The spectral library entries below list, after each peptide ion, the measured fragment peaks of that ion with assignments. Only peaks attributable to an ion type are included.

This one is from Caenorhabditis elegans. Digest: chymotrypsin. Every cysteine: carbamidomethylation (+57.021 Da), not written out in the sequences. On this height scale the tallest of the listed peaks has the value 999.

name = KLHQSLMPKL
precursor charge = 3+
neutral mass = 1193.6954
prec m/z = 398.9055
110.071 (736) = imm. H
132.102 (351) = y1
190.126 (198) = b3++
242.187 (143) = b2
245.643 (154) = b4-NH3++
260.197 (591) = y2
297.672 (146) = b5++
354.214 (195) = b6++
357.250 (999) = y3
361.235 (251) = b3-H2O
379.246 (270) = b3
466.242 (256) = int(LHQS)
488.292 (238) = y4
490.280 (160) = b4-NH3
577.311 (484) = b5-NH3
594.338 (156) = b5
679.426 (390) = a6
707.422 (195) = b6
Assignment confidence: 0.99

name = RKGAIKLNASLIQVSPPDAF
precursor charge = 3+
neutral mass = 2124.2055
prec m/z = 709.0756
157.097 (55) = int(SP-CO)
166.086 (138) = y1
185.092 (123) = int(SP)
213.087 (141) = int(PD)
228.134 (132) = int(LN)
242.150 (54) = int(IQ)
284.124 (137) = int(PDA)
284.161 (62) = int(VSP)
310.139 (376) = int(PPD)
381.177 (237) = int(PPDA)
449.203 (242) = y4
526.346 (79) = b5
528.246 (54) = y5-H2O
546.256 (999) = y5
633.286 (62) = y6
654.441 (57) = b6
688.926 (62) = b13-NH3++
767.524 (58) = b7
881.568 (57) = b8
952.604 (54) = b9
1039.639 (135) = b10
1124.725 (199) = a11
1134.708 (54) = b11-H2O
1152.721 (332) = b11
1237.807 (160) = a12
1265.805 (287) = b12
1393.864 (239) = b13
1492.938 (60) = b14
1579.960 (77) = b15
Assignment confidence: 0.99

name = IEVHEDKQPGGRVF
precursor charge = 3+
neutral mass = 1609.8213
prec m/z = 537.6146
166.087 (36) = y1
215.139 (151) = a2
237.134 (70) = int(VH)
243.134 (176) = b2
267.108 (49) = int(HE)
366.177 (81) = int(EVH)
382.136 (55) = int(HED)
481.204 (37) = int(VHED)
510.231 (54) = int(HEDK)
535.299 (215) = y5
608.305 (41) = b5
632.352 (999) = y6
723.333 (67) = b6
743.383 (76) = y7-NH3
760.412 (39) = y7
851.427 (54) = b7
888.506 (49) = y8
1003.530 (53) = y9
1132.574 (48) = y10
1252.609 (86) = y11-NH3
1269.636 (100) = y11
Assignment confidence: 0.99